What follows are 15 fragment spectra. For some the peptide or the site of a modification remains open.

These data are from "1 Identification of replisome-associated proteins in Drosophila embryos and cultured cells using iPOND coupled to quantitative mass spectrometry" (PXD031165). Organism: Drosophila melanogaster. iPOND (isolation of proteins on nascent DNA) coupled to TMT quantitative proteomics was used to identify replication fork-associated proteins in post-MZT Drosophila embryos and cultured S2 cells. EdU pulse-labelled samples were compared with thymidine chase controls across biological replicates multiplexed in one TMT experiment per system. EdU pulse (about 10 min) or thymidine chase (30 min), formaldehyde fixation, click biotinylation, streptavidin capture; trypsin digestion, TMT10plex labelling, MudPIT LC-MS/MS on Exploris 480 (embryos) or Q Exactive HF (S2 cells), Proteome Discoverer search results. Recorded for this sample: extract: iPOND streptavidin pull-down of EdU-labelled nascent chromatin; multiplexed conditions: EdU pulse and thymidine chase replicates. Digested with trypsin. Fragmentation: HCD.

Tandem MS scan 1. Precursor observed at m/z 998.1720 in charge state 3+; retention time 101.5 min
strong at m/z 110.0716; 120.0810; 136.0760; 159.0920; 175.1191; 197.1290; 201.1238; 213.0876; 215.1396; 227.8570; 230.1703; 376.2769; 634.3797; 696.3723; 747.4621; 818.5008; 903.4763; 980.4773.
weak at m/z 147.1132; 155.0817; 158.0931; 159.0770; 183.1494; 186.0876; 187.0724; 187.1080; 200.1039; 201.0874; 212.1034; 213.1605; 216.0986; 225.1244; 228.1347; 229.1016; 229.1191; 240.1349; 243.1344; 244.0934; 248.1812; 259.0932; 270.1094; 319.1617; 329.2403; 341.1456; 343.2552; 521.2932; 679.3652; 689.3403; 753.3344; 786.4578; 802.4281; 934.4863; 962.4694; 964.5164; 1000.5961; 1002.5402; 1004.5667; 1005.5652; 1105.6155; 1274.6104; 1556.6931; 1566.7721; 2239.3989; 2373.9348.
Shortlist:
#1 [TMT6plex]-YAGLIAGETSQAYEEIVTIAM[Oxidation]VTC[Carbamidomethyl]R with an M+1 precursor (0.90)
Formula: C127[13C]4H212N31[15N]O43S2 | Monoisotopic mass: 2990.4932 Da | Measured neutral mass: 2991.494 Da (M+1 peak)
Identified fragments:
  136.0760 immonium Y
  158.0931 y1-NH3
  175.1191 y1
  230.1703 intact tag
  521.2932 b3
  634.3797 b4
  689.3403 y6-CH4SO
  747.4621 b5
  753.3344 y6
  802.4281 y7-CH4SO
  818.5008 b6
  903.4763 y8-CH4SO
  1002.5402 y9-CH4SO
  1004.5667 b8
  1005.5652 b8 isotope
  1105.6155 b9

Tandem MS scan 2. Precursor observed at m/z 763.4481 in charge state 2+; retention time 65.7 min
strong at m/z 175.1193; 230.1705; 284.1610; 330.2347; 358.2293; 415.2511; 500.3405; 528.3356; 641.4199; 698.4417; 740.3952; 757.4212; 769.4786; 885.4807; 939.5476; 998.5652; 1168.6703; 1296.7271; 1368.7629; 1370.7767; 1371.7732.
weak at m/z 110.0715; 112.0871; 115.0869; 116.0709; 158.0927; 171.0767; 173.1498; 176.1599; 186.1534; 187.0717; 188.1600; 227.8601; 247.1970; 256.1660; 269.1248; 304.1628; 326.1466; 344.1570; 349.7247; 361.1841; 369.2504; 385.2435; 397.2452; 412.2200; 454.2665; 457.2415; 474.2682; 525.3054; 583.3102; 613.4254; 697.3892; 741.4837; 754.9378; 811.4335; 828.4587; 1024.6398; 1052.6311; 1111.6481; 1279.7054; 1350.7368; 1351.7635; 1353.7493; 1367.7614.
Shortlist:
#1 [TMT6plex]-QGLIGAP[Oxidation]GLIGER (0.75)
Measured neutral mass: 1524.882 Da
Identified fragments:
  112.0871 immonium R-NH3
  158.0927 y1-NH3
  171.0767 int P[Oxidation]G
  175.1193 y1
  187.0717 int GE
  230.1705 intact tag
  284.1610 int P[Oxidation]GL
  304.1628 y2
  330.2347 a1
  344.1570 y3-NH3
  358.2293 b1
  361.1841 y3
  397.2452 int P[Oxidation]GLI
  415.2511 b2
  454.2665 int P[Oxidation]GLIG
  457.2415 y4-NH3
  474.2682 y4
  500.3405 a3
  528.3356 b3
  583.3102 int P[Oxidation]GLIGE
  613.4254 a4
  641.4199 b4
  698.4417 b5
  740.3952 y7-NH3
  741.4837 a6
  754.9378 parent-NH3++
  757.4212 y7
  769.4786 b6
  811.4335 y8-NH3
  828.4587 y8
  885.4807 y9
  939.5476 b8
  998.5652 y10
  1024.6398 a9
  1052.6311 b9
  1111.6481 y11
  1168.6703 y12

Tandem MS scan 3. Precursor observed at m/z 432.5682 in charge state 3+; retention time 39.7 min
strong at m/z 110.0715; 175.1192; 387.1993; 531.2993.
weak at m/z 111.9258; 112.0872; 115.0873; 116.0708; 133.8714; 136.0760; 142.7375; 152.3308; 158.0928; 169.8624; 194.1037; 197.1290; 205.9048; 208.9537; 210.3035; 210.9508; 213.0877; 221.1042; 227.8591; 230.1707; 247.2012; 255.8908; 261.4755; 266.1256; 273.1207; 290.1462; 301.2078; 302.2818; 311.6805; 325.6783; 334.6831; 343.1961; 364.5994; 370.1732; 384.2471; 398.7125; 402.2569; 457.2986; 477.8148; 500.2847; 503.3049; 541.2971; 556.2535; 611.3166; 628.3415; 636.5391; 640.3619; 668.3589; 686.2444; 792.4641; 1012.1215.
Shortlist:
#1 [TMT6plex]-ATEHQIPDR (0.99)
Formula: C52[13C]4H91N16[15N]O18 | Monoisotopic mass: 1294.6833 Da | Measured neutral mass: 1294.683 Da
Identified fragments:
  110.0715 immonium H
  112.0872 immonium R-NH3
  158.0928 y1-NH3
  175.1192 y1
  194.1037 y3++
  213.0877 int PD
  230.1707 intact tag
  266.1256 int HQ
  273.1207 y2-NH3
  290.1462 y2
  301.2078 b1
  325.6783 b4-H2O++
  334.6831 b4++
  370.1732 y3-NH3
  384.2471 b2-H2O
  387.1993 y3
  398.7125 b5++
  402.2569 b2
  500.2847 y4
  503.3049 a3
  531.2993 b3
  611.3166 y5-NH3
  628.3415 y5
  640.3619 a4
  668.3589 b4

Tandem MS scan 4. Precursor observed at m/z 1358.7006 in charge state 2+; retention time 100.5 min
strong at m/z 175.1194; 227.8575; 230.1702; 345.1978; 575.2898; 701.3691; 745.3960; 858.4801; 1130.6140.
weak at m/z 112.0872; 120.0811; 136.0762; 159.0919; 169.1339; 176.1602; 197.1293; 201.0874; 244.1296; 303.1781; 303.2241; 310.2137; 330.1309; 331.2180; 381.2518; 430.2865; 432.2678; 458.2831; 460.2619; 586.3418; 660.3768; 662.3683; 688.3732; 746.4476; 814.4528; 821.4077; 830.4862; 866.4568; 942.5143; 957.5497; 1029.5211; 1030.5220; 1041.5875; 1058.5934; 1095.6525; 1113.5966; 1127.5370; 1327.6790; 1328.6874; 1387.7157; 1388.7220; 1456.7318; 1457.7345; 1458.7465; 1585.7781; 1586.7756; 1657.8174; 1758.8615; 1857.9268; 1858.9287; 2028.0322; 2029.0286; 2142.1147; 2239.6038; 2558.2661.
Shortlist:
#1 [TMT6plex]-TEDIGIVTAEEALNYGFSGVMLR with an M+2 precursor (0.95)
Formula: C117[13C]4H193N28[15N]O39S | Monoisotopic mass: 2713.3836 Da | Measured neutral mass: 2715.387 Da (M+2 peak)
Identified fragments:
  112.0872 immonium R-NH3
  120.0811 immonium F
  136.0762 immonium Y
  175.1194 y1
  201.0874 int AE
  230.1702 intact tag
  244.1296 int SGV
  303.2241 a1
  330.1309 int AEE
  331.2180 b1
  432.2678 a2
  460.2619 b2
  575.2898 b3
  660.3768 a4
  662.3683 y6
  688.3732 b4
  745.3960 b5
  830.4862 a6
  858.4801 b6
  866.4568 y8
  957.5497 b7
  1029.5211 y9
  1030.5220 y9 isotope
  1058.5934 b8
  1327.6790 y12
  1328.6874 y12 isotope
  1387.7157 b11
  1388.7220 b11 isotope
  1456.7318 y13
  1457.7345 y13 isotope
  1458.7465 b12
  1585.7781 y14
  1586.7756 y14 isotope

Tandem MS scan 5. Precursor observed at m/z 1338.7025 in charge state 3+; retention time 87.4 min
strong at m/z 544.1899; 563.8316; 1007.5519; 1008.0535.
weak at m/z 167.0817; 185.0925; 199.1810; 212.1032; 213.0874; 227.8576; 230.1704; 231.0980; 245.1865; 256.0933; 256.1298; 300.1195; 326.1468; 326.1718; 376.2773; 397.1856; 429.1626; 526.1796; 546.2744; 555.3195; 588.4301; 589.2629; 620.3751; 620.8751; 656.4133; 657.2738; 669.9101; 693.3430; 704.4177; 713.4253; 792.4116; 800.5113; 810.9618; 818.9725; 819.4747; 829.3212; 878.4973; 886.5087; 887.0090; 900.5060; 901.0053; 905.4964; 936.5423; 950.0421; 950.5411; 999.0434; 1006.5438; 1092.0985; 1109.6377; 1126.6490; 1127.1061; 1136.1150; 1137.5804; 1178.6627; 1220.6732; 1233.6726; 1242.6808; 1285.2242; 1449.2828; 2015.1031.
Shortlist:
#1 [TMT6plex]-RRELAGVDLVSPNYVDPASITLPSDEDLGDTEIII with an M+2 precursor (0.55)
#2 [TMT6plex]-RRELAGVDLVSPN[Deamidated]YVDPASITLPSDEDLGDTEIII with an M+1 precursor (0.30)
Either deamidation, or the instrument picked a heavier isotope.
Measured neutral mass: 4013.086 Da (M+2 peak)
Identified fragments (best match):
  230.1704 intact tag
  245.1865 y2
  256.1298 int PAS
  300.1195 int PSD
  429.1626 int PSDE
  544.1899 int PSDED
  555.3195 b8-NH3++
  563.8316 b8++
  589.2629 int PNYVD
  620.3751 b9++
  620.8751 b9++ isotope
  657.2738 int PSDEDL
  669.9101 b10++
  704.4177 b11-H2O++
  713.4253 b11++
  818.9725 b13++
  819.4747 b13++ isotope
  900.5060 b14++
  901.0053 b14++ isotope
  950.0421 b15++
  950.5411 b15++ isotope
  999.0434 b16-NH3++
  1007.5519 b16++
  1008.0535 b16++ isotope
  1109.6377 b8-NH3
  1126.6490 b8
  1233.6726 b21-NH3++

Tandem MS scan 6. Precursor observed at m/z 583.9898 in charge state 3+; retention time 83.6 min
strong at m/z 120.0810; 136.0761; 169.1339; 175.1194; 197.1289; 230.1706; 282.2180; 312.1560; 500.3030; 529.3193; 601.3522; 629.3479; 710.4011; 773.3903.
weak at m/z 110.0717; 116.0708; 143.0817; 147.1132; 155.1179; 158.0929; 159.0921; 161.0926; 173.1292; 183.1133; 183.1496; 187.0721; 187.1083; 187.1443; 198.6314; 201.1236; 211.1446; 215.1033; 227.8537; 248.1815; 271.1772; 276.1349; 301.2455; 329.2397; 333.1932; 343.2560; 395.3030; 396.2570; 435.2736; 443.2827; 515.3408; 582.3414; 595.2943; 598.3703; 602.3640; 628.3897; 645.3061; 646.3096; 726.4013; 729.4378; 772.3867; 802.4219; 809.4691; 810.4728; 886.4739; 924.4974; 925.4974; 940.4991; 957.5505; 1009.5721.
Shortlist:
#1 [TMT6plex]-VNGEPVDVGAFFIR with an M+1 precursor (0.99)
Formula: C78[13C]4H126N19[15N]O22 | Monoisotopic mass: 1747.9460 Da | Measured neutral mass: 1748.948 Da (M+1 peak)
Identified fragments:
  120.0810 immonium F
  158.0929 y1-NH3
  175.1194 y1
  230.1706 intact tag
  271.1772 y2-NH3
  276.1349 int GAF
  301.2455 a1
  312.1560 int PVD
  329.2397 b1
  435.2736 y3
  443.2827 b2
  500.3030 b3
  582.3414 y4
  601.3522 a4
  629.3479 b4
  710.4011 y6
  726.4013 b5
  809.4691 y7
  810.4728 y7 isotope
  924.4974 y8
  925.4974 y8 isotope
  940.4991 b7

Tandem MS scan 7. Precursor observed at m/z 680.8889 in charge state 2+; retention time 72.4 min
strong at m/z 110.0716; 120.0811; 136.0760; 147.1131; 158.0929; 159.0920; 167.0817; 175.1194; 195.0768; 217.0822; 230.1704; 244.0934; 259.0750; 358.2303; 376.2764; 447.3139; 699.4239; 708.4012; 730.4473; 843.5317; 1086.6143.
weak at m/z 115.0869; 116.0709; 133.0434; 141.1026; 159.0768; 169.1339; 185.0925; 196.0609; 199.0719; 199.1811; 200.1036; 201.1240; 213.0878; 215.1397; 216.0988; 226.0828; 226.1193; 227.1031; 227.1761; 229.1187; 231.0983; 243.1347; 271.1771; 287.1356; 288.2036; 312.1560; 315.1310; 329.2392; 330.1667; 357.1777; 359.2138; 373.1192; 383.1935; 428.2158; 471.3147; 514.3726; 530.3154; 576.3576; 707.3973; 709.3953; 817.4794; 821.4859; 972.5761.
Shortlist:
#1 ADGALLLMEAK[TMT6plex] (0.99)
Formula: C57[13C]4H106N13[15N]O18S | Monoisotopic mass: 1359.7635 Da | Measured neutral mass: 1359.763 Da
Identified fragments:
  159.0768 a2
  216.0988 a3
  226.0828 b3-H2O
  230.1704 intact tag
  244.0934 b3
  287.1356 a4
  315.1310 b4
  376.2764 y1
  428.2158 b5
  447.3139 y2
  576.3576 y3
  707.3973 y4

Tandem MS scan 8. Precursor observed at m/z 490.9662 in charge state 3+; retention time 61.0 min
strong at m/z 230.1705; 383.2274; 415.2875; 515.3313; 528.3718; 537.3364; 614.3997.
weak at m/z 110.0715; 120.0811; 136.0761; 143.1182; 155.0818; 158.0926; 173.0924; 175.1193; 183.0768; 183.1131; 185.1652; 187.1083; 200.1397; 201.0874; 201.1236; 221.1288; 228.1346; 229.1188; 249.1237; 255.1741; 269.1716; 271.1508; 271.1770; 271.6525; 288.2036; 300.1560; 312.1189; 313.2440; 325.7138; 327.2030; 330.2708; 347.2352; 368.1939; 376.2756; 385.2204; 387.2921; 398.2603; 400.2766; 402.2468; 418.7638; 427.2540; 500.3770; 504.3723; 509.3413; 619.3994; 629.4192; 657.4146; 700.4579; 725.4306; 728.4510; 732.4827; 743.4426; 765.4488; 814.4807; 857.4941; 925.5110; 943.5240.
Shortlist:
#1 K[TMT6plex]GIEAEVINLR (0.95)
Formula: C62[13C]4H116N17[15N]O19 | Monoisotopic mass: 1469.8769 Da | Measured neutral mass: 1469.877 Da
Identified fragments:
  158.0926 y1-NH3
  173.0924 int EA-CO
  175.1193 y1
  183.0768 int EA-H2O
  200.1397 int IN-CO
  201.0874 int EA
  201.1236 int EV-CO
  228.1346 int IN
  229.1188 int EV
  230.1705 intact tag
  271.1770 y2-NH3
  288.2036 y2
  300.1560 int GIE
  327.2030 int VIN
  330.2708 a1
  385.2204 y3-NH3
  387.2921 a2
  398.2603 b2-NH3
  402.2468 y3
  415.2875 b2
  500.3770 a3
  515.3313 y4
  528.3718 b3
  614.3997 y5
  629.4192 a4
  657.4146 b4
  700.4579 a5
  725.4306 y6-H2O
  728.4510 b5
  743.4426 y6
  814.4807 y7
  857.4941 b6
  925.5110 y8-H2O
  943.5240 y8

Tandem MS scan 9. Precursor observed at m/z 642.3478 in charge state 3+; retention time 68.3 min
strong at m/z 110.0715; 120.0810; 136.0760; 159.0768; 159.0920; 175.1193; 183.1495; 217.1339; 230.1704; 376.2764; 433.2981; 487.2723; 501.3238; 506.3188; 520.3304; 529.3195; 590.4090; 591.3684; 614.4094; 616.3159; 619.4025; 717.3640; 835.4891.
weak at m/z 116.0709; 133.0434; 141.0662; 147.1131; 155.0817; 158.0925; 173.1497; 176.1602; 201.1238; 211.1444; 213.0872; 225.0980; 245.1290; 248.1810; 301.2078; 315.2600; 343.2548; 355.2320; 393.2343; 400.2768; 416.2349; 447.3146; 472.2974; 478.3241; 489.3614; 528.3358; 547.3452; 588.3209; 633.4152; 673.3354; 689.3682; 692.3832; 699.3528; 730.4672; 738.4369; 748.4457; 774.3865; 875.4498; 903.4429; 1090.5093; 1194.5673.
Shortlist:
#1 [TMT6plex]-YLLENGC[Carbamidomethyl]DPISGK[TMT6plex] with an M+1 precursor (0.99)
Formula: C79[13C]8H140N18[15N]2O26S | Monoisotopic mass: 1923.0177 Da | Measured neutral mass: 1924.022 Da (M+1 peak)
Identified fragments:
  133.0434 immonium C(cam)
  136.0760 immonium Y
  230.1704 intact tag
  376.2764 y1
  393.2343 b1
  433.2981 y2
  478.3241 a2
  506.3188 b2
  520.3304 y3
  619.4025 b3
  633.4152 y4
  730.4672 y5
  748.4457 b4
  1194.5673 b8

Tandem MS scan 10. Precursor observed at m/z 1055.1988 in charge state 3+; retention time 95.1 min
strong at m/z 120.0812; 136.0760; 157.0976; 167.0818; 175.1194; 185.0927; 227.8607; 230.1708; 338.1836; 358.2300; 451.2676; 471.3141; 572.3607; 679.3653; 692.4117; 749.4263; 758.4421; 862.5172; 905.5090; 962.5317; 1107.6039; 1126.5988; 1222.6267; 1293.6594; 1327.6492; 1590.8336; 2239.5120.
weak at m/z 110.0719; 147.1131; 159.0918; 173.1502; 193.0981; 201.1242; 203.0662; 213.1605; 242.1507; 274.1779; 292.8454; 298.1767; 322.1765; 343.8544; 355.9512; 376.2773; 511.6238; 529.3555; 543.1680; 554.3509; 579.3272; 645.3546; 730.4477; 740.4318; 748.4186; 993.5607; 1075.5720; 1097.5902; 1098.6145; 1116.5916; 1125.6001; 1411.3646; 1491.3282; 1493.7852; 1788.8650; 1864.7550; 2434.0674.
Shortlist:
#1 [TMT6plex]-QLTWFGYSDTGSPSIADNMGLLQLYR with an M+1 precursor (0.99)
Formula: C140[13C]4H217N34[15N]O43S | Monoisotopic mass: 3161.5695 Da | Measured neutral mass: 3162.575 Da (M+1 peak)
Identified fragments:
  120.0812 immonium F
  136.0760 immonium Y
  157.0976 int SP-CO
  159.0918 immonium W
  167.0818 int SP-H2O
  175.1194 y1
  185.0927 int SP
  201.1242 int SI
  203.0662 int SD
  230.1708 intact tag
  242.1507 int LQ
  298.1767 int PSI
  338.1836 y2
  358.2300 b1
  451.2676 y3
  471.3141 b2
  554.3509 b3-H2O
  572.3607 b3
  579.3272 y4
  692.4117 y5
  730.4477 a4
  740.4318 b4-H2O
  758.4421 b4
  862.5172 y7
  905.5090 b5
  962.5317 b6
  993.5607 y8
  1107.6039 y9
  1125.6001 b7
  1126.5988 b7 isotope
  1222.6267 y10
  1293.6594 y11
  1327.6492 b9
  1493.7852 y13
  1590.8336 y14

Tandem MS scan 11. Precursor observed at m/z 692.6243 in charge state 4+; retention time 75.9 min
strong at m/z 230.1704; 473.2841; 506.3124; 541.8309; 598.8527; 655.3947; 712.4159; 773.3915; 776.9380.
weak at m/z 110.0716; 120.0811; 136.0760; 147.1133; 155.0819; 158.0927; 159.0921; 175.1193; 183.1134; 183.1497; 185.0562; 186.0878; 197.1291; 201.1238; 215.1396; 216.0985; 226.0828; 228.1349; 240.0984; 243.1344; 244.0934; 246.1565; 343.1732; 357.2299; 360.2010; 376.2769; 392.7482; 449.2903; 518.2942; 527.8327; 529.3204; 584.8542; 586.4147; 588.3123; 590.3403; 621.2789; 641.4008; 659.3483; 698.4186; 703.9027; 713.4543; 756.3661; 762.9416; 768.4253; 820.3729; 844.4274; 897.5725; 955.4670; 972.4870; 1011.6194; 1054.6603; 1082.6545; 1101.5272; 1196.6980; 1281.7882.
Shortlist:
#1 [TMT6plex]-VRIDALNANINELEQANADLNAR with an M+1 precursor (0.99)
Formula: C113[13C]4H197N36[15N]O40 | Monoisotopic mass: 2765.4623 Da | Measured neutral mass: 2766.468 Da (M+1 peak)
Identified fragments:
  158.0927 y1-NH3
  175.1193 y1
  186.0878 int NA
  215.1396 int EL-CO
  216.0985 int NE-CO
  226.0828 int NE-H2O
  228.1349 int LN
  230.1704 intact tag
  243.1344 int EL
  244.0934 int NE
  246.1565 y2
  343.1732 y3-NH3
  357.2299 b4++
  360.2010 y3
  392.7482 b5++
  449.2903 b6++
  473.2841 y4
  506.3124 b7++
  541.8309 b8++
  588.3123 y5
  590.3403 b9-NH3++
  598.8527 b9++
  655.3947 b10++
  659.3483 y6
  703.9027 b11-NH3++
  712.4159 b11++
  713.4543 b4
  756.3661 y7-NH3
  768.4253 b12-NH3++
  773.3915 y7
  776.9380 b12++
  844.4274 y8
  897.5725 b6
  955.4670 y9-NH3
  972.4870 y9
  1011.6194 b7
  1054.6603 a8
  1082.6545 b8
  1101.5272 y10
  1196.6980 b9

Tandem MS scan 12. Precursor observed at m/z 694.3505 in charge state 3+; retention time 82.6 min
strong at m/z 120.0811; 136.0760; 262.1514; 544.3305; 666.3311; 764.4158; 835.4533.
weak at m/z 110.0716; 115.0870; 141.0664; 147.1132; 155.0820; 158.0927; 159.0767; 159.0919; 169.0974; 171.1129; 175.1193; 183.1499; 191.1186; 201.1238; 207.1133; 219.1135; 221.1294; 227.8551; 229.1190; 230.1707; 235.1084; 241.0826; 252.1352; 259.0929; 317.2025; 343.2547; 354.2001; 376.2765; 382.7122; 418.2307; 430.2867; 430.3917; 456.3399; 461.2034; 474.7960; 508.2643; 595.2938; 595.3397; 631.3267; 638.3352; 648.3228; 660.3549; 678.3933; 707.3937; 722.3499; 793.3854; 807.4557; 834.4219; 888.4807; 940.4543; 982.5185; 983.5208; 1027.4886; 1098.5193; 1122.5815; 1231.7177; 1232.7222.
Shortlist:
#1 [TMT6plex]-SLNYGAFASFAPTFDSR with an M+1 precursor (0.99)
Formula: C93[13C]4H139N22[15N]O28 | Monoisotopic mass: 2079.0264 Da | Measured neutral mass: 2080.030 Da (M+1 peak)
Identified fragments:
  120.0811 immonium F
  136.0760 immonium Y
  141.0664 int AS-H2O
  158.0927 y1-NH3
  159.0767 int AS
  169.0974 int AP
  175.1193 y1
  191.1186 int AF-CO
  207.1133 int SF-CO
  219.1135 int AF
  230.1707 intact tag
  235.1084 int SF
  262.1514 y2
  317.2025 b1
  430.2867 b2
  461.2034 int PTFD
  544.3305 b3
  707.3937 b4
  722.3499 y6
  764.4158 b5
  793.3854 y7
  807.4557 a6
  835.4533 b6
  940.4543 y8
  982.5185 b7
  983.5208 b7 isotope
  1027.4886 y9
  1098.5193 y10
  1122.5815 b9-H2O

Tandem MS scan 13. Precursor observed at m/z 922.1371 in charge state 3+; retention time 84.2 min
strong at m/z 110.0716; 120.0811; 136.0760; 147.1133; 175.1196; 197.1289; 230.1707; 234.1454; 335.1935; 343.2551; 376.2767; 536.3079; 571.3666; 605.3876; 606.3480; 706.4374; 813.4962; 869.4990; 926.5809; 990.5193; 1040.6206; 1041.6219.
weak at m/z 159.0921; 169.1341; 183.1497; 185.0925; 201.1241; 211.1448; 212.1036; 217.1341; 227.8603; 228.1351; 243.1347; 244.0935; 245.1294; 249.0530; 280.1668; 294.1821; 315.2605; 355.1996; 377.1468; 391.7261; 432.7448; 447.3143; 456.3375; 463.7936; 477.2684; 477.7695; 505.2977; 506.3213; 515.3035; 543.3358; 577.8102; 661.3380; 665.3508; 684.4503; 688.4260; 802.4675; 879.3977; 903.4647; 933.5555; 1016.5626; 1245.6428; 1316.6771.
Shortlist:
#1 [TMT6plex]-LYVTYFGGDAASGLEPDLEC[Carbamidomethyl]K[TMT6plex] with an M+1 precursor (0.99)
Formula: C119[13C]8H193N25[15N]2O39S | Monoisotopic mass: 2762.3879 Da | Measured neutral mass: 2763.389 Da (M+1 peak)
Identified fragments:
  120.0811 immonium F
  136.0760 immonium Y
  230.1707 intact tag
  244.0935 int GDA
  315.2605 a1
  343.2551 b1
  376.2767 y1
  377.1468 int FGGD
  506.3213 b2
  536.3079 y2
  605.3876 b3
  665.3508 y3
  688.4260 b4-H2O
  706.4374 b4
  869.4990 b5
  990.5193 y6
  1016.5626 b6
  1245.6428 b9
  1316.6771 b10

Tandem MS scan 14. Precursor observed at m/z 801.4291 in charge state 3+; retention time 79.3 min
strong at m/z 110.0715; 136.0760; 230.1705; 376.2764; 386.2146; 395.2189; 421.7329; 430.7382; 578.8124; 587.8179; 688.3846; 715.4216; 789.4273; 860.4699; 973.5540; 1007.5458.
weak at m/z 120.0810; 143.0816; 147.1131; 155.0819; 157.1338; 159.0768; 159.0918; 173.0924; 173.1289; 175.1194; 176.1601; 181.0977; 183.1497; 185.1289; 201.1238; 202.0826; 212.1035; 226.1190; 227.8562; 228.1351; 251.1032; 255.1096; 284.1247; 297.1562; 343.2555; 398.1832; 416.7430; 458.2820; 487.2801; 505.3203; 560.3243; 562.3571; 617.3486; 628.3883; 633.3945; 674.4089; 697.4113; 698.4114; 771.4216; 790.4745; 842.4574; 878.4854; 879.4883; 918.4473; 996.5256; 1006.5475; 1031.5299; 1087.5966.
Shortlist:
#1 [TMT6plex]-LDLGSYQLAAADYGN[Deamidated]LEK[TMT6plex] with an M+2 precursor (0.75)
Measured neutral mass: 2401.265 Da (M+2 peak)
Identified fragments:
  136.0760 immonium Y
  230.1705 intact tag
  343.2555 b1
  376.2764 y1
  458.2820 b2
  505.3203 y2
  628.3883 b4
  697.4113 b5-H2O
  698.4114 b5-H2O isotope
  715.4216 b5
  860.4699 b6-H2O
  878.4854 b6
  879.4883 b6 isotope
  1006.5475 b7
  1007.5458 b7 isotope

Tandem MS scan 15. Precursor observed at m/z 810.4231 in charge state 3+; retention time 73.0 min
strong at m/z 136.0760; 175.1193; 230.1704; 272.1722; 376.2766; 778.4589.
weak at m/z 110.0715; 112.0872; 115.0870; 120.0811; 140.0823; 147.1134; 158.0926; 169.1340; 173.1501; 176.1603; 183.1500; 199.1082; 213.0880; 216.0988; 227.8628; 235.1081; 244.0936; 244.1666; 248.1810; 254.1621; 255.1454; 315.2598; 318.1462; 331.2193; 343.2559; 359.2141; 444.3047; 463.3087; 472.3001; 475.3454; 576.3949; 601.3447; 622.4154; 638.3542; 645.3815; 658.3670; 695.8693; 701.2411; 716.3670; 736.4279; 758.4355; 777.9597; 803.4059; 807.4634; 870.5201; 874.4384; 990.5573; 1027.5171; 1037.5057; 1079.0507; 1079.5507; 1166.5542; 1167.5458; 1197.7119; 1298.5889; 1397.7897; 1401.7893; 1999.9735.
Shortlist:
#1 [TMT6plex]-IEEDSAYEMLTTAK[TMT6plex]DPR with an M+2 precursor (0.99)
Formula: C99[13C]8H173N23[15N]2O36S | Monoisotopic mass: 2426.2405 Da | Measured neutral mass: 2428.247 Da (M+2 peak)
Identified fragments:
  112.0872 immonium R-NH3
  136.0760 immonium Y
  158.0926 y1-NH3
  175.1193 y1
  213.0880 int DP
  230.1704 intact tag
  235.1081 int AY
  254.1621 y2-H2O
  255.1454 y2-NH3
  272.1722 y2
  315.2598 a1
  343.2559 b1
  444.3047 a2
  472.3001 b2
  601.3447 b3
  645.3815 int TAK[TMT6plex]D
  716.3670 b4
  803.4059 b5
  874.4384 b6
  1037.5057 b7
  1166.5542 b8